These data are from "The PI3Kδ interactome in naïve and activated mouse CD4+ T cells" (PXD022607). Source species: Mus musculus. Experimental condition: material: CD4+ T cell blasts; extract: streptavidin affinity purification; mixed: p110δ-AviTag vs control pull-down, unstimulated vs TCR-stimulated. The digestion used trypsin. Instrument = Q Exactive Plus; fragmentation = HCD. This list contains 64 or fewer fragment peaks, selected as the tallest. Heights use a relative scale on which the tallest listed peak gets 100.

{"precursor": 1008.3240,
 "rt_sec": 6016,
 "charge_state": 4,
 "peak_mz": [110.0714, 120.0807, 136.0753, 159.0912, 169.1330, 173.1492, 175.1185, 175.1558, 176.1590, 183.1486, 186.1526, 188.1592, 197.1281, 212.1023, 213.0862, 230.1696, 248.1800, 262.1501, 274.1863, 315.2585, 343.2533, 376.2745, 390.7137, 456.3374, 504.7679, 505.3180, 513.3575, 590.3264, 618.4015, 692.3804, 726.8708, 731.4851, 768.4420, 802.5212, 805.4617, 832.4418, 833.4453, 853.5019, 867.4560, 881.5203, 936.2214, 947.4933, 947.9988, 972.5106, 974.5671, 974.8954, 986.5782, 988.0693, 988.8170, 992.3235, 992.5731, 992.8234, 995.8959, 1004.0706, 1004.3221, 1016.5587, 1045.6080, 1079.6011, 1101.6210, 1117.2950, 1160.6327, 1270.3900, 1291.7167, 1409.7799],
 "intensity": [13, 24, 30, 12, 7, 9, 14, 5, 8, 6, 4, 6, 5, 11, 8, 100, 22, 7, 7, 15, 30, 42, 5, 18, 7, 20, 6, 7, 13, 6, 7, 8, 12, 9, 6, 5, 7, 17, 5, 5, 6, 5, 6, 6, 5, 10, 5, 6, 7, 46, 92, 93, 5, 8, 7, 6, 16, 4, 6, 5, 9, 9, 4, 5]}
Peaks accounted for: 376.2745 y1; 505.3180 y2; 618.4015 y3; 731.4851 y4; 802.5212 y5; 1045.6080 y7; 1160.6327 y8; 853.5019 y16+++; 343.2533 b1; 456.3374 b2; 513.3575 b3; 832.4418 b6; 881.5203 b18+++; 995.8959 b21+++; 768.4420 b6-CH4SO; 315.2585 a1; 992.3235 prec-CH4SO++++; 1004.0706 prec-NH3++++; 230.1696 tag ion; 992.5731 prec-CH4SO++++ 13C; 992.8234 prec-CH4SO++++ 13C2; 1004.3221 prec-NH3++++ 13C
Sequences that fit:
- (+229.16)-LLGM(+15.99)GDIEGLIDK(+229.16)VNELK(+229.16)LDDNEALIEK(+229.16): strong
Elemental formula: C167[13C]16H309N37[15N]4O56S
Theoretical neutral mass: 4029.2731 Da
Error: -1.5 ppm
Intensity explained: 63%
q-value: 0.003
From protein: Signal recognition particle subunit SRP54 (Srp54, P14576)
Protein positions: 294-321
Species: Mus musculus
Precursor neutral mass: 4029.267 Da
Stretches of unproven order: M4-D6, I7-D12, K13-K18, L19-D20, N22-E23